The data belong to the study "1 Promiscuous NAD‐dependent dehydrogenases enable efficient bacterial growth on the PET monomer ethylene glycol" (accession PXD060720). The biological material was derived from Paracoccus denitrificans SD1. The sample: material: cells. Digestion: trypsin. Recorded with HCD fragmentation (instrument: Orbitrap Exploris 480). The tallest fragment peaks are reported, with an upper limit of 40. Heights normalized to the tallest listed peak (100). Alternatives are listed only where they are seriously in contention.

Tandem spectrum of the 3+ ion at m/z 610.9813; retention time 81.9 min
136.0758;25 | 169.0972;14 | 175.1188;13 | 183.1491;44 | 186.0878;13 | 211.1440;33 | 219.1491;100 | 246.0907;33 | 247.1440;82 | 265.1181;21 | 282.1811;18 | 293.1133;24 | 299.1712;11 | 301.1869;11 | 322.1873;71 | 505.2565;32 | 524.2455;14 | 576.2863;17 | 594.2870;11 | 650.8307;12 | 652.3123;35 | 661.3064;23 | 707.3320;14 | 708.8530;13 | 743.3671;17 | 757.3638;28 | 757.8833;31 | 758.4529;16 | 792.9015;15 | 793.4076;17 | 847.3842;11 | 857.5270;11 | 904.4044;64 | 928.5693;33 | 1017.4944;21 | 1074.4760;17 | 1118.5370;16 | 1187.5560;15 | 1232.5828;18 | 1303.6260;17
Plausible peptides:
* VFAPLANTIGWHSDFR (0.99)
PTMs: none; Molecular formula: C86H123N23O22; Intensity explained: 67%; Organism: Paracoccus denitrificans; Measured neutral mass: 1829.922 Da; Order taken from the database: V1-F2, S13-D14
Explained peaks:
* 169.0972 = internal AP
* 175.1188 = y1
* 183.1491 = internal PL-CO
* 186.0878 = internal AN
* 211.1440 = internal PL
* 219.1491 = a2
* 247.1440 = b2
* 282.1811 = internal APL
* 299.1712 = internal LAN
* 322.1873 = y2
* 505.2565 = y13^3+
* 524.2455 = y4
* 652.3123 = y11^2+
* 661.3064 = y5
* 708.8530 = y12^2+
* 792.9015 = y14^2+
* 793.4076 = y14^2+ isotope
* 847.3842 = y6
* 904.4044 = y7
* 1017.4944 = y8
* 1118.5370 = y9
* 1232.5828 = y10
* 1303.6260 = y11
Likely co-fragmented peptide: MNVGQILETHMGWASR (3+, m/z 610.63): b2 246.0907, y5 576.2863, y6 707.3320, y9 1074.4760, y10 1187.5560